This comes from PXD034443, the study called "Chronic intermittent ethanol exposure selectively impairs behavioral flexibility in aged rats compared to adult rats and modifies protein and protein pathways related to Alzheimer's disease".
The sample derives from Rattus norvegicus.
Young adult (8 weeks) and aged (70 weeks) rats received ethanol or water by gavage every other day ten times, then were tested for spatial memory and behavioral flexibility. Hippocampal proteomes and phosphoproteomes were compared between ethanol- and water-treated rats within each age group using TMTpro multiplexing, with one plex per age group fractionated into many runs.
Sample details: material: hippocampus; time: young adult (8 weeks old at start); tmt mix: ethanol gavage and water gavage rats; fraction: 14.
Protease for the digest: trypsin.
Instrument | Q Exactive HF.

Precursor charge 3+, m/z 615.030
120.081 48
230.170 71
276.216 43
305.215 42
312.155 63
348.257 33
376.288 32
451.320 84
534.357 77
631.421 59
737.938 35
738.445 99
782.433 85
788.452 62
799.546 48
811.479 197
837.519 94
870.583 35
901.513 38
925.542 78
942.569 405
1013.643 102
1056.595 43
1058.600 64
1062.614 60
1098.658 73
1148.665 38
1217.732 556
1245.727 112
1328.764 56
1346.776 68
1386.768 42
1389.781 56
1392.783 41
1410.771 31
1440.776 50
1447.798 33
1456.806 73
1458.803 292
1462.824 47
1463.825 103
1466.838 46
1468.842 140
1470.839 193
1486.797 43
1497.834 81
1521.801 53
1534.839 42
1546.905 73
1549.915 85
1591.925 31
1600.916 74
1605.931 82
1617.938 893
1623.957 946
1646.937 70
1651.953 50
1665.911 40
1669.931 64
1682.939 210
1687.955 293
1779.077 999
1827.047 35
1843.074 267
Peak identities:
m/z 451.32: y1 +K[TMTpro]
m/z 901.51: y5
m/z 631.42: b3 +[TMTpro]-GLR
m/z 942.57: b6 +PVD
m/z 1098.66: b8 +VG
m/z 1245.73: b9 +F
m/z 534.36: y2-CH4SO
m/z 738.45: y4-CH4SO
m/z 837.52: y5-CH4SO
m/z 1148.67: y8-CH4SO
m/z 1463.83: y10-H2O
m/z 925.54: b6-NH3
m/z 1328.76: b10-CH4SO
m/z 1217.73: a9
m/z 1843.07: precursor
m/z 120.08: imm F
m/z 305.22: intact tag
Leading candidate: [TMTpro]-GLRPVDVGFM[Oxidation]K[TMTpro]
P(correct): 50%
Observed mass: 1842.068 Da